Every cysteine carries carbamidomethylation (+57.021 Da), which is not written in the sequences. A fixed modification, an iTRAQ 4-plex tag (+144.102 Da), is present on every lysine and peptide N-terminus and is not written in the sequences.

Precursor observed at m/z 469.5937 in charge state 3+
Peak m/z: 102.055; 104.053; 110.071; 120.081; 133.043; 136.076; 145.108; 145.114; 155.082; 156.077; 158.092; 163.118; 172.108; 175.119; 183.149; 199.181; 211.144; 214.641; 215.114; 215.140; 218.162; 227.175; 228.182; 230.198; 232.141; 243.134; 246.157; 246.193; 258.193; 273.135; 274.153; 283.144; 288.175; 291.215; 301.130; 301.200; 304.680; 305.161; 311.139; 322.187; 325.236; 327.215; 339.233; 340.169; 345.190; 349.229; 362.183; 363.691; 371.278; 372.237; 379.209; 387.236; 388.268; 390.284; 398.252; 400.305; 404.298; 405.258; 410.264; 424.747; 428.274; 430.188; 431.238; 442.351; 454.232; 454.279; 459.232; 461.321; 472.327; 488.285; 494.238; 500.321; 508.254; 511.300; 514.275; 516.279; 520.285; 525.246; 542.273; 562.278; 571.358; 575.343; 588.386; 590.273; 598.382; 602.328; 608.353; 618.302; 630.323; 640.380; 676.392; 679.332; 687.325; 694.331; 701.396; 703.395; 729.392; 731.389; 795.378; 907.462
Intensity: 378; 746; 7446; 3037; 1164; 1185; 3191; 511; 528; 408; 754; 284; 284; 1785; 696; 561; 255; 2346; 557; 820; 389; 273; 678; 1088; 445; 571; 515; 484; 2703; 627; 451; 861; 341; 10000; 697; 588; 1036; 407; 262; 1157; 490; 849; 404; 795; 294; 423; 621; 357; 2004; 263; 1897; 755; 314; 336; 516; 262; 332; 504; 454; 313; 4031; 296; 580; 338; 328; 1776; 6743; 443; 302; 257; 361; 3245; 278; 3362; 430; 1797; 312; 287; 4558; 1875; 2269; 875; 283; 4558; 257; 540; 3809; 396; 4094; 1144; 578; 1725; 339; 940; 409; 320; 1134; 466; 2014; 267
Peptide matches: {"LLEACTFHK": "99%"}
Theoretical neutral mass: 1405.7631 Da; Precursor mass error: -2.7 ppm; Share of listed intensity explained: 39%; Neutral mass: 1405.759 Da; Order not shown by the fragments: none
Fragment matches: y1 = 291.215, y2 = 428.274, y2++ = 214.641, y3 = 575.343, y3++ = 288.175, y4 = 676.392, y6 = 907.462, y6++ = 454.232, b1 = 258.193, b2 = 371.278, b3 = 500.321, b4 = 571.358, b5 = 731.389, y2-H2O = 410.264, a1 = 230.198, a3 = 472.327, a5 = 703.395, imm. E = 102.055, imm. H = 110.071, imm. F = 120.081, imm. C(cam) = 133.043, intact tag = 145.108, y2++ isotope = 215.140

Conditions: Species sampled: Mus musculus. Sample conditions: material: sperm; itraq mix: Cmtm4 knockout and wild type. Proteolytic enzyme: trypsin. Data were collected on Q Exactive.